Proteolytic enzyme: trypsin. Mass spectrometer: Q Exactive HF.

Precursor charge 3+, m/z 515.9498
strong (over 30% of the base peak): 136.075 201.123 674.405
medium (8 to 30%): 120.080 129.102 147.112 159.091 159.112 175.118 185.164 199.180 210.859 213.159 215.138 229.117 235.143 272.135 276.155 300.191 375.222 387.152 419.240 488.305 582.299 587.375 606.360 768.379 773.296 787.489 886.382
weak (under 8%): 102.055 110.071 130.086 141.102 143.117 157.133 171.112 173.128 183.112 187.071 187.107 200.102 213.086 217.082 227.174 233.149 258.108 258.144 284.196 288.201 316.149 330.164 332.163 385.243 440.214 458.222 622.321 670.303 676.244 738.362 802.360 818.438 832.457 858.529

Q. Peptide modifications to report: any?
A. None to report.

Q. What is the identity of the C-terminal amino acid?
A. K, lysine.

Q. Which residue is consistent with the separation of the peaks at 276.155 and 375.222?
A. The two peaks differ by 99.067; this matches valine (V), residue mass 99.068.

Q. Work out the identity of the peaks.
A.
102.06 immonium E
129.10 a2
130.09 y1-NH3
147.11 y1
258.11 int GEA
258.14 a3
276.16 y2
300.19 int LSV
375.22 y3
385.24 y7-H2O++
440.21 b5-H2O
458.22 b5
488.31 y4
587.38 y5
670.30 b7-H2O
674.41 y6
787.49 y7
858.53 y8

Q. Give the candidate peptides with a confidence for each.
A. VGEATETALSVLVEK
How sure: secure, 98%

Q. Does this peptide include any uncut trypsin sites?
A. No site was missed.

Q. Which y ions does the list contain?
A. y1, y2, y3, y4, y5, y6, y7 and y8.